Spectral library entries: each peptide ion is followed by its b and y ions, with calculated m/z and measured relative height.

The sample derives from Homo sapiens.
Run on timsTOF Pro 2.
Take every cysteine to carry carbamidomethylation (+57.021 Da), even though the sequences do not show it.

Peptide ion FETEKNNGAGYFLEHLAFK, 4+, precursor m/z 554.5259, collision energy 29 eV
m/z: 277.12, rel: 16, label: b2+
m/z: 294.18, rel: 51, label: y2+
m/z: 308.18, rel: 67, label: y5++
m/z: 365.22, rel: 74, label: y3+
m/z: 478.30, rel: 99, label: y4+
m/z: 612.82, rel: 32, label: y10++
m/z: 615.36, rel: 100, label: y5+
m/z: 744.40, rel: 59, label: y6+
m/z: 857.49, rel: 53, label: y7+
m/z: 1004.56, rel: 75, label: y8+
m/z: 1048.47, rel: 86, label: b10+
m/z: 1167.62, rel: 61, label: y9+
m/z: 1224.64, rel: 29, label: y10+
m/z: 1580.79, rel: 39, label: y14+

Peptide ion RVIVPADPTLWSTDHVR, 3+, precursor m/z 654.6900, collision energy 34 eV
m/z: 274.19, rel: 15, label: y2+
m/z: 283.19, rel: 37, label: b5++
m/z: 369.26, rel: 14, label: b3+
m/z: 411.25, rel: 17, label: y3+
m/z: 424.75, rel: 11, label: b8++
m/z: 450.72, rel: 8, label: y7++
m/z: 468.33, rel: 51, label: b4+
m/z: 475.28, rel: 3, label: b9++
m/z: 526.27, rel: 31, label: y4+
m/z: 557.79, rel: 8, label: y9++
m/z: 606.31, rel: 12, label: y10++
m/z: 624.86, rel: 19, label: b11++
m/z: 627.32, rel: 34, label: y5+
m/z: 636.42, rel: 45, label: b6+
m/z: 663.83, rel: 13, label: y11++
m/z: 699.34, rel: 8, label: y12++
m/z: 714.35, rel: 47, label: y6+
m/z: 751.45, rel: 100, label: b7+
m/z: 900.43, rel: 23, label: y7+
m/z: 949.55, rel: 17, label: b9+
m/z: 1013.52, rel: 16, label: y8+
m/z: 1062.63, rel: 24, label: b10+
m/z: 1114.56, rel: 4, label: y9+
m/z: 1211.62, rel: 8, label: y10+

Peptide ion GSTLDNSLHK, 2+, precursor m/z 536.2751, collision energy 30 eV
m/z: 284.17, rel: 83, label: y2+
m/z: 397.26, rel: 18, label: y3+
m/z: 598.33, rel: 51, label: y5+
m/z: 713.36, rel: 97, label: y6+
m/z: 826.44, rel: 100, label: y7+
m/z: 927.49, rel: 35, label: y8+

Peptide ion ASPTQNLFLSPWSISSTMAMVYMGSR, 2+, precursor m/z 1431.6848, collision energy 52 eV
m/z: 319.17, rel: 18, label: y3+
m/z: 450.21, rel: 48, label: y4+
m/z: 599.28, rel: 100, label: b6+
m/z: 613.28, rel: 39, label: y5+
m/z: 712.34, rel: 41, label: y6+
m/z: 712.36, rel: 36, label: b7+
m/z: 972.51, rel: 33, label: b9+
m/z: 1059.55, rel: 100, label: b10+
m/z: 1146.51, rel: 20, label: y10+
m/z: 1433.66, rel: 43, label: y13+
m/z: 1542.80, rel: 56, label: b14+

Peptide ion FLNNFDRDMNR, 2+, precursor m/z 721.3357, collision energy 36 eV
m/z: 289.16, rel: 100, label: y2+
m/z: 420.20, rel: 96, label: y3+
m/z: 535.23, rel: 44, label: y4+
m/z: 636.31, rel: 96, label: b5+
m/z: 691.33, rel: 46, label: y5+
m/z: 751.34, rel: 90, label: b6+
m/z: 806.36, rel: 46, label: y6+
m/z: 1022.47, rel: 94, label: b8+
m/z: 1153.51, rel: 100, label: b9+

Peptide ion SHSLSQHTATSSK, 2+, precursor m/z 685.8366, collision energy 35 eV
m/z: 225.10, rel: 85, label: b2+
m/z: 312.13, rel: 35, label: b3+
m/z: 321.18, rel: 49, label: y3+
m/z: 422.22, rel: 94, label: y4+
m/z: 425.21, rel: 24, label: b4+
m/z: 493.26, rel: 17, label: y5+
m/z: 512.25, rel: 59, label: b5+
m/z: 594.31, rel: 67, label: y6+
m/z: 640.30, rel: 9, label: b6+
m/z: 731.37, rel: 9, label: y7+
m/z: 777.36, rel: 9, label: b7+
m/z: 859.43, rel: 24, label: y8+
m/z: 878.41, rel: 21, label: b8+
m/z: 946.46, rel: 10, label: y9+
m/z: 949.45, rel: 25, label: b9+
m/z: 1050.50, rel: 35, label: b10+
m/z: 1059.54, rel: 36, label: y10+
m/z: 1146.57, rel: 100, label: y11+
m/z: 1224.56, rel: 9, label: b12+

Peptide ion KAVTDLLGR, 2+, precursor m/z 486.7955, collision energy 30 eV
m/z: 299.21, rel: 60, label: b3+
m/z: 458.31, rel: 68, label: y4+
m/z: 573.34, rel: 24, label: y5+
m/z: 674.38, rel: 94, label: y6+
m/z: 773.45, rel: 100, label: y7+
m/z: 844.49, rel: 92, label: y8+

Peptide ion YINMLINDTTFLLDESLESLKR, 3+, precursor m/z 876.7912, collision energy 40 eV
m/z: 391.20, rel: 47, label: b3+
m/z: 522.24, rel: 82, label: b4+
m/z: 632.37, rel: 70, label: y5+
m/z: 635.32, rel: 37, label: b5+
m/z: 940.98, rel: 75, label: y16++
m/z: 961.53, rel: 100, label: y8+
m/z: 997.53, rel: 86, label: y17++
m/z: 1054.07, rel: 40, label: y18++
m/z: 1078.52, rel: 40, label: b9+
m/z: 1176.61, rel: 46, label: y20++
m/z: 1189.64, rel: 89, label: y10+
m/z: 1550.84, rel: 84, label: y13+

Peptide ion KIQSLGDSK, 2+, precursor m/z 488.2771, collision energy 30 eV
m/z: 234.14, rel: 53, label: y2+
m/z: 242.19, rel: 57, label: b2+
m/z: 349.17, rel: 24, label: y3+
m/z: 370.24, rel: 34, label: b3+
m/z: 406.19, rel: 100, label: y4+
m/z: 457.28, rel: 23, label: b4+
m/z: 519.28, rel: 20, label: y5+
m/z: 570.36, rel: 21, label: b5+
m/z: 606.31, rel: 96, label: y6+
m/z: 627.38, rel: 9, label: b6+
m/z: 734.37, rel: 57, label: y7+
m/z: 742.41, rel: 55, label: b7+
m/z: 847.45, rel: 13, label: y8+

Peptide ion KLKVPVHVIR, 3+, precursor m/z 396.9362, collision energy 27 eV
m/z: 387.27, rel: 18, label: y3+
m/z: 524.33, rel: 100, label: y4+
m/z: 623.40, rel: 93, label: y5+
m/z: 720.45, rel: 20, label: y6+
m/z: 819.52, rel: 18, label: y7+

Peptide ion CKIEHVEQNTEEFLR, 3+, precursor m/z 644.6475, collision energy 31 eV
m/z: 334.66, rel: 94, label: b5++
m/z: 384.20, rel: 19, label: b6++
m/z: 435.27, rel: 15, label: y3+
m/z: 448.72, rel: 100, label: b7++
m/z: 512.75, rel: 91, label: b8++
m/z: 531.26, rel: 75, label: b4+
m/z: 564.31, rel: 36, label: y4+
m/z: 668.32, rel: 16, label: b5+
m/z: 693.36, rel: 70, label: y5+
m/z: 765.86, rel: 42, label: y12++
m/z: 767.39, rel: 61, label: b6+
m/z: 794.40, rel: 70, label: y6+
m/z: 896.43, rel: 16, label: b7+
m/z: 908.45, rel: 16, label: y7+
m/z: 1036.51, rel: 78, label: y8+
m/z: 1165.55, rel: 39, label: y9+

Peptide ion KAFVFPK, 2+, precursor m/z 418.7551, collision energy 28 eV
m/z: 244.17, rel: 100, label: y2+
m/z: 347.21, rel: 34, label: b3+
m/z: 391.23, rel: 64, label: y3+
m/z: 446.28, rel: 36, label: b4+
m/z: 637.37, rel: 100, label: y5+
m/z: 708.41, rel: 29, label: y6+

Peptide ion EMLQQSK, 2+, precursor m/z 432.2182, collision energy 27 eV
m/z: 234.14, rel: 44, label: y2+
m/z: 261.09, rel: 16, label: b2+
m/z: 362.20, rel: 32, label: y3+
m/z: 490.26, rel: 43, label: y4+
m/z: 603.35, rel: 100, label: y5+
m/z: 734.39, rel: 26, label: y6+

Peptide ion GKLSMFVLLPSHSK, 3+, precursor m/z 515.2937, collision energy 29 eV
m/z: 234.14, rel: 25, label: y2+
m/z: 371.20, rel: 27, label: y3+
m/z: 458.24, rel: 28, label: y4+
m/z: 517.28, rel: 4, label: b5+
m/z: 555.29, rel: 100, label: y5+
m/z: 664.35, rel: 17, label: b6+
m/z: 668.37, rel: 33, label: y6+
m/z: 763.42, rel: 26, label: b7+
m/z: 781.46, rel: 24, label: y7+
m/z: 876.50, rel: 5, label: b8+
m/z: 880.53, rel: 13, label: y8+
m/z: 1027.59, rel: 26, label: y9+
m/z: 1245.67, rel: 13, label: y11+